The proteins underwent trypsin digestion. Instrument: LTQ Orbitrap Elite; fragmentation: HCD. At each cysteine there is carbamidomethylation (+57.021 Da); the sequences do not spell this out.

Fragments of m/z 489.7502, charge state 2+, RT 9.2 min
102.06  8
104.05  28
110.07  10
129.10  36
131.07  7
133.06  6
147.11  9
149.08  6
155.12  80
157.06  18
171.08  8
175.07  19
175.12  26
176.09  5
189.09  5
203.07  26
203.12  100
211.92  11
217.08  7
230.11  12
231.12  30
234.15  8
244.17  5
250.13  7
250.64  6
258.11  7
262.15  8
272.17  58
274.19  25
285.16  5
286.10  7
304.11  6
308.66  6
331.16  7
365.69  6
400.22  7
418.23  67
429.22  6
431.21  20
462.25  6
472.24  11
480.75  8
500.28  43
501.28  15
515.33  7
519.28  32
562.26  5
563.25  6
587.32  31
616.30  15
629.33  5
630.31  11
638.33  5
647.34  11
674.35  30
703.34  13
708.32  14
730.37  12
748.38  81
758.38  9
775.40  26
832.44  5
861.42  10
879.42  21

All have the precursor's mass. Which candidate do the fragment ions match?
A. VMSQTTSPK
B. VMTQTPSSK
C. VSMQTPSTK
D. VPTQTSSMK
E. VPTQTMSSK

Best fit: B
How many b and y ions match? 5 for A, 8 for B, 2 for C, 2 for D and 3 for E.

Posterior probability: 99%
Assignments:
- y1, 147.11
- y2, 234.15
- y4, 418.23
- y5, 519.28
- y6, 647.34
- y7, 748.38
- y8, 879.42
- b2, 231.12
- y1-18, 129.10
- y4-18, 400.22
- y6-18, 629.33
- y6-17, 630.31
- y7-18, 730.37
- y7-18^2, 365.69
- y8-18, 861.42
- y8-18^2, 431.21
- a2, 203.12
- p-18^2, 480.75
- internal SS-18, 157.06
- internal SS, 175.07
- internal TQ, 230.11
- internal TQT, 331.16
- immonium M, 104.05